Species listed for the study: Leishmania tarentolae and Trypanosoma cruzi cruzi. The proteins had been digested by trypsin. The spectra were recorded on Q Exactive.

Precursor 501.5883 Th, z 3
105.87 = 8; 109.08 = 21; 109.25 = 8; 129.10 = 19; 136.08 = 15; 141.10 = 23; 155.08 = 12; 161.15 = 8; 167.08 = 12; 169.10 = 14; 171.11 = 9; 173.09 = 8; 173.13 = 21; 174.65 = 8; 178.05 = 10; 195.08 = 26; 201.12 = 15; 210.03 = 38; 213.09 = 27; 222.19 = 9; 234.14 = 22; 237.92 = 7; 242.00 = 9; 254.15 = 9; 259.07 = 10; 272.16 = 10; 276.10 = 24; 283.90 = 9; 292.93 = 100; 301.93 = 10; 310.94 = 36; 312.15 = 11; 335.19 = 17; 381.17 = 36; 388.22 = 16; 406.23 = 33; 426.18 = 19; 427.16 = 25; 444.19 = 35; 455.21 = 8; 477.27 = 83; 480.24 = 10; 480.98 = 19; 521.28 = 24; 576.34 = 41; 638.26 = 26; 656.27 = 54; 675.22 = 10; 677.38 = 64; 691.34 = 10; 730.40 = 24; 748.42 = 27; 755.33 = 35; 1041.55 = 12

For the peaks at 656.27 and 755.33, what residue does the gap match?
The difference is 99.06, which corresponds to valine (V), residue mass 99.07.

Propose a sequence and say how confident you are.
QM[Oxidation]PAPDVATVAATSK (firm, 99%)

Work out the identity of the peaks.
234.14 -> y2 +SK; 335.19 -> y3 +T; 406.23 -> y4 +A; 477.27 -> y5 +A; 576.34 -> y6 +V; 677.38 -> y7 +T; 748.42 -> y8 +A; 276.10 -> b2 +QM[Oxidation]; 444.19 -> b4 +PA; 656.27 -> b6 +PD; 755.33 -> b7 +V; 129.10 -> y1-H2O; 388.22 -> y4-H2O; 730.40 -> y8-H2O; 1041.55 -> y11-H2O; 521.28 -> y11-H2O^2; 259.07 -> b2-NH3; 426.18 -> b4-H2O; 427.16 -> b4-NH3; 638.26 -> b6-H2O; 691.34 -> b7-CH4SO; 141.10 -> int PA-CO; 155.08 -> int AT-H2O; 169.10 -> int PA; 171.11 -> int VA; 173.09 -> int AT; 173.13 -> int TV-CO; 201.12 -> int TV; 213.09 -> int PD; 254.15 -> int VAT-H2O; 272.16 -> int VAT; 312.15 -> int PDV; 381.17 -> int PAPD

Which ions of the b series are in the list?
b2, b4, b6 and b7.

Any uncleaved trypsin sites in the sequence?
No, none.

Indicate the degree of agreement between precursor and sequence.
Expected m/z 501.5888; deviation -1.0 ppm.

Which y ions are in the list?
y2, y3, y4, y5, y6, y7 and y8.